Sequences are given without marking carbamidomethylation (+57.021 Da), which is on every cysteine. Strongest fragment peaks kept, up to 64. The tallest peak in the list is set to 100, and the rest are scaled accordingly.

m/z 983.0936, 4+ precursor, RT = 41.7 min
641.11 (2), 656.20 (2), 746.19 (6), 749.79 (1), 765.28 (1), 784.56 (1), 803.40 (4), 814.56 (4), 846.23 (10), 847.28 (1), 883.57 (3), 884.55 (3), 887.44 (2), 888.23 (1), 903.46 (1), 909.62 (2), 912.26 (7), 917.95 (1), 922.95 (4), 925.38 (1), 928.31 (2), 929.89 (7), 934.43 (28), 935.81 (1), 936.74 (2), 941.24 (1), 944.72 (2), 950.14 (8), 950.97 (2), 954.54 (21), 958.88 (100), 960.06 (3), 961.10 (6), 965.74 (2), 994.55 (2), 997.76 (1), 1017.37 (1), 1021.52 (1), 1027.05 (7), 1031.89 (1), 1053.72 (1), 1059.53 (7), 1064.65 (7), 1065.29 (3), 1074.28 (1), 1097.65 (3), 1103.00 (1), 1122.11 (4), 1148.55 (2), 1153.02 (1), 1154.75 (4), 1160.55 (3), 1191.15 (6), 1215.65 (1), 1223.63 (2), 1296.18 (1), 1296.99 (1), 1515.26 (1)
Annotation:
814.56,y13^2
746.19,y18^3
803.40,y20^3
846.23,y22^3
884.55,y23^3
1059.53,y27^3
1154.75,y30^3
656.20,b7-H3PO4
958.88,precursor-H3PO4^4
Call: ADS(+79.97)DGDLS(+79.97)ENDDGAGDLRS(+79.97)GDEEFRGEDDLCDSR
Certainty: medium, 75%
Other contenders: ADS(+79.97)DGDLS(+79.97)ENDDGAGDLRSGDEEFRGEDDLCDS(+79.97)R (very low, 10%)
The doubt is over which residue is modified.
Protein match: A-kinase anchor protein 8 (Akap8, Q9DBR0); Residues: 318-351

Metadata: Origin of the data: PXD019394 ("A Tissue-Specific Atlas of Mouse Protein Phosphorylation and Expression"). organism=Mus musculus. Recorded for this sample: run type: fraction series; material: testis; extract: phosphopeptides, SCX-IMAC enrichment; fraction: 5. enzyme=trypsin. Acquired on LTQ Orbitrap with CID. Low-resolution MS/MS; allow 0.5 m/z on fragment masses.